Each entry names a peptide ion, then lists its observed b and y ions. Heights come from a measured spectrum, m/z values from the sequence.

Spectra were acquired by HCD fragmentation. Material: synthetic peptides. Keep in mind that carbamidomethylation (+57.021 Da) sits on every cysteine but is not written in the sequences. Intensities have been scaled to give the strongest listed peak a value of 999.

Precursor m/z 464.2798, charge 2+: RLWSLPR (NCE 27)
771.451,559 y6
753.441,200 b6
658.367,310 y5
656.388,829 b5
543.304,120 b4
472.288,100 y4
456.272,999 b3
385.256,20 y3
272.172,110 y2
270.192,20 b2
175.119,290 y1

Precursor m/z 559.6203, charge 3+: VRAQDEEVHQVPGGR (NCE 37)
1064.512,100 b9
927.453,639 b8
849.469,30 y8
828.385,839 b7
750.401,230 y7
711.342,10 y13^2
699.342,190 b6
646.323,50 b11^2
613.342,679 y6
596.789,320 b10^2
570.299,300 b5
554.281,120 y10^2
532.760,240 b9^2
489.759,10 y9^2
485.283,539 y5
455.272,40 b4
425.238,50 y8^2
414.696,30 b7^2
386.215,999 y4
375.704,300 y7^2
350.175,20 b6^2
327.214,10 b3
289.162,40 y3
285.653,10 b5^2
256.177,30 b2
228.140,10 b4^2
193.611,30 y4^2
175.119,70 y1

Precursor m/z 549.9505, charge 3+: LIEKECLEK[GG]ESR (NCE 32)
1292.626,30 y9
1164.531,320 y8
1035.489,310 y7
1015.513,20 b8
886.470,50 b7
875.458,180 y6
773.386,120 b6
767.880,569 y11^2
762.374,420 y5
711.338,999 y10^2
646.817,480 y9^2
633.331,410 y4
613.356,20 b5
582.769,30 y8^2
518.248,40 y7^2
391.194,220 y3
356.218,20 b3
317.169,30 y4^2
262.151,240 y2
227.175,240 b2
175.119,70 y1